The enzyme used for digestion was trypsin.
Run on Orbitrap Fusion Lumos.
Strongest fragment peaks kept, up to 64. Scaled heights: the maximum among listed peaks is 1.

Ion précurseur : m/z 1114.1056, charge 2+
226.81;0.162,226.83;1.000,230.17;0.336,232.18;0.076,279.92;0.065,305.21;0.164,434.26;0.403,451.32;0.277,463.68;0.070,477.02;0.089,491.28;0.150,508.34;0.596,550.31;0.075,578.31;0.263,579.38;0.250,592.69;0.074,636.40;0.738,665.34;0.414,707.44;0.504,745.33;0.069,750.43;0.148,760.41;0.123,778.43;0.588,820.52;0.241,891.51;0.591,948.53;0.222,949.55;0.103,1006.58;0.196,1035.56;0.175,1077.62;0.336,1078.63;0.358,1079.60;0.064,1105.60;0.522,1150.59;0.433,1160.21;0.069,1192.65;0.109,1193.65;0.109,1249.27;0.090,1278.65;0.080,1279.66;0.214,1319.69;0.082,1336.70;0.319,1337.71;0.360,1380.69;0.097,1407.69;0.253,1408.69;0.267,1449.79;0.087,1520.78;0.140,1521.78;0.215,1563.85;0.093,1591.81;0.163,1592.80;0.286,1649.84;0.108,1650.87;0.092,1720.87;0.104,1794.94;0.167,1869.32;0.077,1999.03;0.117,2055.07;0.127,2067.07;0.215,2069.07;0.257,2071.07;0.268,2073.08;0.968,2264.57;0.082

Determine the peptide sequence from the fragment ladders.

Neutral precursor mass: 2226.197 Da, from m/z 1114.1056 at charge 2+.

y ladder, read from the C-terminal end, beginning with water plus a proton (19.018):
y1 451.32: +432.30 = K(+304.21)
y2 508.34: +57.02 = G
y3 579.38: +71.04 = A
y4 636.40: +57.02 = G
y5 707.44: +71.04 = A
y6 820.52: +113.08 = L/I
y7 949.55: +129.03 = E
y8 1006.58: +57.03 = G
y9 1077.62: +71.04 = A
y10 1192.65: +115.03 = D
y12 1336.70: +144.05 = maybe G + S; order not shown
y13 1449.79: +113.09 = L/I
Step from the last y ion to MH+: 777.41 = a gap, left open

b ladder as read from the N-terminus, with a proton (1.007) as the base:
b1 434.26: +433.25 = E with the terminal +304.21
b2 491.28: +57.02 = G
b3 578.31: +87.03 = S
b4 665.34: +87.03 = S
b5 778.43: +113.09 = L/I
b6 891.51: +113.08 = L/I
b7 948.53: +57.02 = G
b8 1035.56: +87.03 = S
b9 1150.59: +115.03 = D
b ion 1278.65: +128.06 = maybe Q, or A + G; order not shown
b ion 1407.69: +129.04 = E
b ion 1520.78: +113.09 = L/I
b ion 1591.81: +71.03 = A

The sequence assigned to this spectrum is (+304.21)-EGSSLLGSDAGELAGAGK(+304.21), and its computed mass is 2226.199 Da. The ladders do not distinguish L from I.

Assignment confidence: 0.99
Labelled peaks:
305.21	cleaved tag
434.26	b1
451.32	y1
491.28	b2
508.34	y2
550.31	a3
578.31	b3
579.38	y3
636.40	y4
665.34	b4
707.44	y5
750.43	a5
760.41	b5-H2O
778.43	b5
820.52	y6
891.51	b6
948.53	b7
949.55	y7
1006.58	y8
1035.56	b8
1077.62	y9
1078.63	y9 iso1
1150.59	b9
1192.65	y10
1193.65	y10 iso1
1278.65	b11
1336.70	y12
1337.71	y12 iso1
1407.69	b12
1408.69	b12 iso1
1449.79	y13
1520.78	b13
1521.78	b13 iso1
1591.81	b14
1592.80	b14 iso1